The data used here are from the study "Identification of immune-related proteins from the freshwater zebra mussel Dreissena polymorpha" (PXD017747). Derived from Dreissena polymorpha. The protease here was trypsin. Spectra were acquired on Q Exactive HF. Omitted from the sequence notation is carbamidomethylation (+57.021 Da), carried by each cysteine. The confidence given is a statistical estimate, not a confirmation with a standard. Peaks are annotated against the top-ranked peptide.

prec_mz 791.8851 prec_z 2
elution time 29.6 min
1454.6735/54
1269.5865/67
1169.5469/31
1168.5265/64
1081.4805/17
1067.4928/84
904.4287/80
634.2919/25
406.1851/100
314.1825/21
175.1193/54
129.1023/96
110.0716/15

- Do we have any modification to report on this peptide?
  Modifications to report: none.

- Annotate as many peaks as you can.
  175.1193,y1 +R
406.1851,y3 +CA
634.2919,y5 +ID
904.4287,y8 +NGV
1067.4928,y9 +Y
1168.5265,y10 +T
1269.5865,y11 +T
1454.6735,y13 +GQ
314.1825,b3 +KGQ

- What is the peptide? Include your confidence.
  KGQTTYNGVIDCAR - firm